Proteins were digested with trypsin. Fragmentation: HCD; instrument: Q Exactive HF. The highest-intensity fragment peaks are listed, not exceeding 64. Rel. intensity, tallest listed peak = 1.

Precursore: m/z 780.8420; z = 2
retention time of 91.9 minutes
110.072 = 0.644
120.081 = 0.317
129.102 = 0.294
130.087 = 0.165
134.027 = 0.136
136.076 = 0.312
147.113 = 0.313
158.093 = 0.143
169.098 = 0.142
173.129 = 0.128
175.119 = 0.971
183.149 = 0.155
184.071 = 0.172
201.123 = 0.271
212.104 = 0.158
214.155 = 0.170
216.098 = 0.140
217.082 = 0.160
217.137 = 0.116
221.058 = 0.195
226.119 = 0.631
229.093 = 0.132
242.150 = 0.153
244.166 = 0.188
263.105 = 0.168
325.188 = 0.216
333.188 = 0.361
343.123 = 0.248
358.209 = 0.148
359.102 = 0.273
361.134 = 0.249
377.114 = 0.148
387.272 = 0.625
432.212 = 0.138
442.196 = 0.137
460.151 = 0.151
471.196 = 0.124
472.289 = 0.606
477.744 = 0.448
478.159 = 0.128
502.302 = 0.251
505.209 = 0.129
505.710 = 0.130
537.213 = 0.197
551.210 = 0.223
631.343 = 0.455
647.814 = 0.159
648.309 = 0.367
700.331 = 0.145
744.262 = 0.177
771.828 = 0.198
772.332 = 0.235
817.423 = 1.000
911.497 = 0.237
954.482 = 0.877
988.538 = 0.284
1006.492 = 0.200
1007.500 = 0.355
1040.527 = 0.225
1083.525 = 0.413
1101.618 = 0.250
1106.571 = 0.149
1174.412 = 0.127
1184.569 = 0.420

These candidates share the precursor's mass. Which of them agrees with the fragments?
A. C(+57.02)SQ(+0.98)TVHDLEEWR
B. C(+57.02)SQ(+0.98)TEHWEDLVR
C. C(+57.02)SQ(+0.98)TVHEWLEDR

The peptide is C(+57.02)SQ(+0.98)TEHWEDLVR (B).

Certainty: strong, 95%
Assignments:
175.12 y1
387.27 y3
502.30 y4
631.34 y5
817.42 y6
954.48 y7
477.74 y7^2
1083.53 y8
1184.57 y9
377.11 b3
478.16 b4
744.26 b6
1174.41 b9
158.09 y1-NH3
648.31 y10-H2O^2
359.10 b3-H2O
460.15 b4-H2O
771.83 p-H2O^2
772.33 p-NH3^2
217.08 int SQ(+0.98)
110.07 imm. H